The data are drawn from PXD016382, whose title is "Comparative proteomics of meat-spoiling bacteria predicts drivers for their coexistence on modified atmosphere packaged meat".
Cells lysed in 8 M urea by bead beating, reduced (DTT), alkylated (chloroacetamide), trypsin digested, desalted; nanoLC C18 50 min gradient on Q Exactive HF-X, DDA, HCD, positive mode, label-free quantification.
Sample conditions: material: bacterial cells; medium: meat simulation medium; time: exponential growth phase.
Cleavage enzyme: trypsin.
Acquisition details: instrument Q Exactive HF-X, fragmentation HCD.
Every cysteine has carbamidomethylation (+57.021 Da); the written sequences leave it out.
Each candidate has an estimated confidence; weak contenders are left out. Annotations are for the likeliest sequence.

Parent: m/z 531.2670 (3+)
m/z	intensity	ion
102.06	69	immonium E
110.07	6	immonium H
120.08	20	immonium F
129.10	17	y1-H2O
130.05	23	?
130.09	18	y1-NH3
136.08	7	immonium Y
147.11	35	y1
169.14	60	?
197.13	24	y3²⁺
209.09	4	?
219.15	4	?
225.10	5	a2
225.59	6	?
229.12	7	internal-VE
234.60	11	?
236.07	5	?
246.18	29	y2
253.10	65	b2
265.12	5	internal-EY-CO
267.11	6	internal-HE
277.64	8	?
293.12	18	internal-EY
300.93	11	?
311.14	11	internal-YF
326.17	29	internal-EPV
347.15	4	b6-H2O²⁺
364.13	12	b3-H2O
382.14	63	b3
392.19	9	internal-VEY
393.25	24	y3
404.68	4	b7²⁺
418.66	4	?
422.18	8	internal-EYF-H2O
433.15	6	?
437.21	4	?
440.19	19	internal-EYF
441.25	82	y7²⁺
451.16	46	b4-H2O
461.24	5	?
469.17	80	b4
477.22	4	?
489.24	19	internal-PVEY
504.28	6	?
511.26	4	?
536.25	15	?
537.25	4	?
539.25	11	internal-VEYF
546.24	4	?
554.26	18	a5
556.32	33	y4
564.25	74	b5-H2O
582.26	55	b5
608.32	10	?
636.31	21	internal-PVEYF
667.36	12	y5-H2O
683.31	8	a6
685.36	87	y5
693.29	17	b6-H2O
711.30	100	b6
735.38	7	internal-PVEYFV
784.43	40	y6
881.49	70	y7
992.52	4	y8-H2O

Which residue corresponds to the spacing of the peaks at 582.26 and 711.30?
The separation is 129.04, consistent with glutamate (E) at residue mass 129.04.

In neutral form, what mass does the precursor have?
Take the m/z, subtract 1.00728, multiply what remains by 3, and you get 1590.779 Da.

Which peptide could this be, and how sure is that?
DHESLEPVEYFVK [0.99]

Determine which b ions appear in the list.
b2, b3, b4, b5, b6 and b7.

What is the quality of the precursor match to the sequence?
The calculated m/z is 531.2595, so the error is +14.2 ppm.

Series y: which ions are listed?
y1, y2, y3, y4, y5, y6 and y7.